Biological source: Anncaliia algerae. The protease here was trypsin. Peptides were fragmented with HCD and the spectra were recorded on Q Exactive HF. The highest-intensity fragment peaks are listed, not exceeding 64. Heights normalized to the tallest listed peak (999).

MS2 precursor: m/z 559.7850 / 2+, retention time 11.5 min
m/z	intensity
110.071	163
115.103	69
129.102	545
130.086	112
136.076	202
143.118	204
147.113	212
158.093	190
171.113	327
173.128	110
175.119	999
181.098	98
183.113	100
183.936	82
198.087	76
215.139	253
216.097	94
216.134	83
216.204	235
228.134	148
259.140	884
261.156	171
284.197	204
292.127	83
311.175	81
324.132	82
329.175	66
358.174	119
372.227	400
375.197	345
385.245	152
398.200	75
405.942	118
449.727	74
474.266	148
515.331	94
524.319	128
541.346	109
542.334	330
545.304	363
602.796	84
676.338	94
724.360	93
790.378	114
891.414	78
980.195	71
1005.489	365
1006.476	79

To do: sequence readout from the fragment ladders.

The neutral mass of the precursor (m/z 559.7850, 2+) is 1117.555 Da.

y ladder, read from the C-terminal end, beginning with water plus a proton (19.018):
y1 147.113: +128.095 = K
y2 261.156: +114.043 = N
y3 375.197: +114.041 = N
y4 474.266: +99.069 = V
y5 545.304: +71.038 = A
y6 676.338: +131.034 = M
y7 790.378: +114.040 = N
Delta (MH+ - last y): 328.18 = a stretch that the mass alone does not identify

b series (read from the N-terminus; start 1.007, a proton):
b2 171.113: +170.106 = a mass that would fit A + V, or G + L/I
b3 228.134: +57.021 = G
b4 329.175: +101.041 = T

Sequence with mass gaps: [170.106 Da]GTNMAVNNK.

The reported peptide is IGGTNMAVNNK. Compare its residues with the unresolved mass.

IG weighs 170.106, for the gap of 170.106.
Whole peptide: calculated 1117.555 Da, measured 1117.555.

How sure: confident
Ion assignments:
  129.10 y1-H2O
  130.09 y1-NH3
  143.12 a2
  147.11 y1
  171.11 b2
  198.09 internal GGT-H2O
  216.10 internal GGT
  228.13 b3
  261.16 y2
  311.18 b4-H2O
  329.18 b4
  358.17 y3-NH3
  375.20 y3
  474.27 y4
  545.30 y5
  676.34 y6
  790.38 y7
  1005.49 y10